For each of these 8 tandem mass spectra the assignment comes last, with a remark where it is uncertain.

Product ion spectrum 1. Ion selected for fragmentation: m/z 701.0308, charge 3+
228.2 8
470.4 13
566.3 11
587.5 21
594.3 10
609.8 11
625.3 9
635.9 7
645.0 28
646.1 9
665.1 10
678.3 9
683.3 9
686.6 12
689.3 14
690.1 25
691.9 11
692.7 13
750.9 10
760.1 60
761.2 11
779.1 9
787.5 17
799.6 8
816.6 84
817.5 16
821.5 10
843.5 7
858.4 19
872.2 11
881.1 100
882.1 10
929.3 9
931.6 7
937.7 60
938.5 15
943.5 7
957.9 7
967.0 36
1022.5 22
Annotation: -
ID: none found

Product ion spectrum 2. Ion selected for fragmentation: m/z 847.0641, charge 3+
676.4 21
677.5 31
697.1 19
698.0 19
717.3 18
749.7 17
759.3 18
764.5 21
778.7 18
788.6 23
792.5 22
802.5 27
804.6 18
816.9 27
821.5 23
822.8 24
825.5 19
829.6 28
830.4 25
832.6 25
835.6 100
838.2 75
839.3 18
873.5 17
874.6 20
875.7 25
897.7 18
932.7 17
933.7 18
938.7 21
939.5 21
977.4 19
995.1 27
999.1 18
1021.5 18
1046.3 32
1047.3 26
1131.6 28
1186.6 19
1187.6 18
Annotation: b12 2+ = 677.5, b14 2+ = 749.7, y15 2+ = 788.6, b6 = 792.5, y16 2+ = 816.9, y7 = 838.2, y7 iso1 = 839.3, y17 2+ = 874.6, y18 2+ = 938.7, y19 2+ = 995.1, b9 = 1021.5, y11 = 1186.6
ID: HWNIIQN(deam)GGQGFGSGFYNNSVNK
Est. probability: 0.55
Alternative assignments: HWNIIQNGGQGFGSGFYNNSVN(deam)K (confidence 0.10); HWNIIQNGGQGFGSGFYNN(deam)SVNK (confidence 0.10); HWNIIQNGGQGFGSGFYN(deam)NSVNK (confidence 0.05); something else (confidence 0.20)
The peaks do not settle the modification site.

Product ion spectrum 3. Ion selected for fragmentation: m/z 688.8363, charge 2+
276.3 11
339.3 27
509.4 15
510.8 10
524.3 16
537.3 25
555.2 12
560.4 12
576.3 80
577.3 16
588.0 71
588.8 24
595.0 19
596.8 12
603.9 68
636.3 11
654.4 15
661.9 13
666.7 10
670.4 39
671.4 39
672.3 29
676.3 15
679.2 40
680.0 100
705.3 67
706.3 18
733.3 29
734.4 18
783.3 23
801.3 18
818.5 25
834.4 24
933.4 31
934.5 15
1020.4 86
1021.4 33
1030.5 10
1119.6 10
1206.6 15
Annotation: y2 = 276.3, b4-H2O = 339.3, y9 2+ = 510.8, y10 2+ = 560.4, y5 = 576.3, y5 iso1 = 577.3, y11 2+ = 603.9, b7-H2O = 654.4, precursor-H2O 2+ = 680.0, y6 = 705.3, y6 iso1 = 706.3, b8-H2O = 783.3, b8 = 801.3, y7 = 818.5, y8 = 933.4, y8 iso1 = 934.5, y9 = 1020.4, y9 iso1 = 1021.4, b10 = 1030.5, y10 = 1119.6, y11 = 1206.6
ID: AVSVSDLENN(deam)ATR
Est. probability: 0.70
Alternative assignments: AVSVSDLEN(deam)NATR (confidence 0.25)
The peaks do not settle the modification site.

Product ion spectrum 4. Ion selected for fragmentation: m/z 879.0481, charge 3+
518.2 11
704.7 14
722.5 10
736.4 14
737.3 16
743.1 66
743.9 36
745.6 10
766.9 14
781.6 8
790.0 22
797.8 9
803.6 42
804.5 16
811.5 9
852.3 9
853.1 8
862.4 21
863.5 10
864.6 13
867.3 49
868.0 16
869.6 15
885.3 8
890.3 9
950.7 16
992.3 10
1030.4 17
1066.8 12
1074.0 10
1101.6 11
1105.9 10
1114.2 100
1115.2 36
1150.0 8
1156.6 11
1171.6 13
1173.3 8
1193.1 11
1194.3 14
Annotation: y8 = 736.4, b16 2+ = 803.6, y16 2+ = 811.5, y9 = 867.3, b17 2+ = 885.3, b18 2+ = 950.7, y10 = 1030.4, y11 = 1101.6, b12 = 1156.6, b23 2+ = 1173.3
ID: NGNQIDGVTDAATYNAYMN(deam)GGSEGSK
Est. probability: 0.55
Alternative assignments: something else (confidence 0.45)

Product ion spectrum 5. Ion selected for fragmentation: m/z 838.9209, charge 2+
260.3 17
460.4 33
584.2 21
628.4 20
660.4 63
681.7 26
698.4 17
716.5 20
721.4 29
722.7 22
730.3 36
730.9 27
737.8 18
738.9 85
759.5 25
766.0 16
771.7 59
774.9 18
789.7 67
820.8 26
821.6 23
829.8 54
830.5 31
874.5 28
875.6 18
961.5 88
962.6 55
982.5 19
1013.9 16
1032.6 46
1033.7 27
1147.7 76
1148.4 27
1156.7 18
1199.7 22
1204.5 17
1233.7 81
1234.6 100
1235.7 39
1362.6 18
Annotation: y2 = 260.3, y4 = 460.4, b6-NH3 = 628.4, y6 = 660.4, b7-H2O = 698.4, b7 = 716.5, y14 2+ = 738.9, y7 = 759.5, y15 2+ = 789.7, precursor-H2O 2+ = 829.8, y8 = 874.5, y8 iso1 = 875.6, y9 = 961.5, y9 iso1 = 962.6, y10 = 1032.6, y10 iso1 = 1033.7, y11 = 1147.7, b12-H2O = 1199.7, y12 = 1234.6, y12 iso1 = 1235.7, y13 = 1362.6
ID: VTNQSN(deam)ASDVSIAEIK
Est. probability: 0.95
Molecular formula: C69H117N19O29
Mass error: +0.5 ppm
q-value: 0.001

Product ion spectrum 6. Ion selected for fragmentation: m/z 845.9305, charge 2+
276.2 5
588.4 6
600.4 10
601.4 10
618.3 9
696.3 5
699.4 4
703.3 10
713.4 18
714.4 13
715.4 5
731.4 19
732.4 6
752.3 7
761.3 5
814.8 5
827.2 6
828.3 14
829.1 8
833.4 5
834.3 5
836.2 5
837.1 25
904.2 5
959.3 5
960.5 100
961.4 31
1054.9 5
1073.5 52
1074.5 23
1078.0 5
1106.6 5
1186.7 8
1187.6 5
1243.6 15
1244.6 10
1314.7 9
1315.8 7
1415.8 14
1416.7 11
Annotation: b6-H2O = 600.4, b6-NH3 = 601.4, b6 = 618.3, y13-H2O 2+ = 699.4, b7-H2O = 713.4, b7 = 731.4, b7 iso1 = 732.4, precursor-H2O 2+ = 837.1, y8 = 960.5, y8 iso1 = 961.4, y9 = 1073.5, y9 iso1 = 1074.5, y10 = 1186.7, b11 = 1187.6, y11 = 1243.6, y11 iso1 = 1244.6, y12 = 1314.7, y12 iso1 = 1315.8, y13 or b13 = 1415.8
ID: FQTAGIIPTEQ(deam)DIEK
Est. probability: 0.80
Alternative assignments: something else (confidence 0.20)

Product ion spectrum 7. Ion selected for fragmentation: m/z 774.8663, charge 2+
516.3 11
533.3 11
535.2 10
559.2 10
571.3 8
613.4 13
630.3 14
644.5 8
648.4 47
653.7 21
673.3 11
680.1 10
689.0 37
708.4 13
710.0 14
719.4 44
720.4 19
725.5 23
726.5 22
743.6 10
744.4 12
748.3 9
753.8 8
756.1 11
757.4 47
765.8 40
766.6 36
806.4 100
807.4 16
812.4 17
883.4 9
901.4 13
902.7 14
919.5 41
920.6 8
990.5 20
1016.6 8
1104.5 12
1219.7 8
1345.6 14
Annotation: y5-H2O = 516.3, b7 = 559.2, b8-NH3 = 613.4, b8 = 630.3, y14-H2O 2+ = 644.5, y6 = 648.4, y15 2+ = 689.0, y7 = 719.4, y7 iso1 = 720.4, b9-H2O = 725.5, precursor-H2O 2+ = 765.8, y8 = 806.4, y8 iso1 = 807.4, b10-H2O = 812.4, b11-H2O = 883.4, b11 = 901.4, y9 = 919.5, y9 iso1 = 920.6, y10 = 990.5, y11 = 1104.5, b15 = 1345.6
ID: ATASGGNALSANSQN(deam)GK
Est. probability: 0.50
Alternative assignments: ATASGGNALSAN(deam)SQNGK (confidence 0.45)
The peaks do not settle the modification site.

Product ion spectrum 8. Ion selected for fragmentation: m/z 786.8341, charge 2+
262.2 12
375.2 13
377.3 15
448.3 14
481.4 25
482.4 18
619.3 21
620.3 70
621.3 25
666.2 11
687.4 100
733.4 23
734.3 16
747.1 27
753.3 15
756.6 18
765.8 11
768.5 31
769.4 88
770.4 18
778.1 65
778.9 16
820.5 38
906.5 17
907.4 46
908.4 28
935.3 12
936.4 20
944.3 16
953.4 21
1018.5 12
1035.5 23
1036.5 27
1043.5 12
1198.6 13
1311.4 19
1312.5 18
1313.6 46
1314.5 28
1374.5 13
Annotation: y2 = 262.2, b3 = 375.2, y3 = 377.3, y4 = 448.3, y6 = 620.3, y6 iso1 = 621.3, b5 = 666.2, y7 = 733.4, b6 = 753.3, precursor-H2O 2+ = 778.1, y8 = 820.5, y9 = 907.4, y9 iso1 = 908.4, b8-H2O = 935.3, b8-NH3 = 936.4, b8 = 953.4, y10-NH3 = 1018.5, y10 = 1035.5, y11 = 1198.6, b12 = 1311.4, b12 iso1 = 1312.5, y12 = 1313.6, y12 iso1 = 1314.5
ID: MQDYQSSLGN(deam)ADSR
Est. probability: 0.95
Molecular formula: C62H97N19O27S
Mass error: +0.9 ppm
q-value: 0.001

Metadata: Species listed for the study: Bathymodiolus thermophilus and Bathymodiolus azoricus. Experimental condition: material: gill tissue. Enzyme used for proteolysis: trypsin. Fragment tolerance: 0.5 m/z.